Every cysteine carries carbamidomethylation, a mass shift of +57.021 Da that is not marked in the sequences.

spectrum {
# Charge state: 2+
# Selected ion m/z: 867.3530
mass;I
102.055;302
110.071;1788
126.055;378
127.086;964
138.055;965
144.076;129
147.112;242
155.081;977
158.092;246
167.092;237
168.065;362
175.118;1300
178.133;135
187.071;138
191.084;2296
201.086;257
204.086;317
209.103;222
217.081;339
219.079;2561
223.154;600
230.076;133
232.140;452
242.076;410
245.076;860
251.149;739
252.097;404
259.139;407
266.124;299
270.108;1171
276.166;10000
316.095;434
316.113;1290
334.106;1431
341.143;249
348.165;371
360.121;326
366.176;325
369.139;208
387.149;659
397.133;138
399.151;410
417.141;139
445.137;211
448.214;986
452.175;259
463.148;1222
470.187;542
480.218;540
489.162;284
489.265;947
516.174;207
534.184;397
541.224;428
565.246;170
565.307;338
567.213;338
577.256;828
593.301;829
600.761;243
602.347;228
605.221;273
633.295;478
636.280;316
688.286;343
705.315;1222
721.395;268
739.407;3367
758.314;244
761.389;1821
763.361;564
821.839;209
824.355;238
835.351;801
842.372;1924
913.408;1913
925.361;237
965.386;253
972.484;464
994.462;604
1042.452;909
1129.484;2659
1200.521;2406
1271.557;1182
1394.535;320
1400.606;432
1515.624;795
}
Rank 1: M(+15.99)ADEAASEAHQEGDTR
Estimated probability: 0.99
Calculated monoisotopic mass: 1732.6959 Da | Error: -2.5 ppm | Order taken from the database: M1-A2, G13-D14
Assignments: y1 at 175.118; y2 at 276.166; y4 at 448.214; y5 at 577.256; y6 at 705.315; y7 at 842.372; y8 at 913.408; y9 at 1042.452; y10 at 1129.484; y10++ at 565.246; y11 at 1200.521; y11++ at 600.761; y12 at 1271.557; y12++ at 636.280; y13 at 1400.606; y14 at 1515.624; y14++ at 758.314; b2 at 219.079; b3 at 334.106; b4 at 463.148; b5 at 534.184; b6 at 605.221; y1-NH3 at 158.092; y2-NH3 at 259.139; y6-NH3 at 688.286; y7-H2O at 824.355; b2-CH4SO at 155.081; b3-CH4SO at 270.108; b3-H2O at 316.095; b4-CH4SO at 399.151; b4-H2O at 445.137; b5-CH4SO at 470.187; b5-H2O at 516.174; b6-CH4SO at 541.224; b10-CH4SO at 965.386; b14-CH4SO at 1394.535; a2 at 191.084; p-CH4SO++ at 835.351; internal AD at 187.071; internal EA at 201.086; internal AH at 209.103; internal SE at 217.081; internal DE at 245.076; internal HQ at 266.124; internal ADE at 316.113; internal ADEA at 387.149; imm E at 102.055; imm H at 110.071

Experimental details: Sample: Rattus norvegicus. Proteins were proteolysed with trypsin.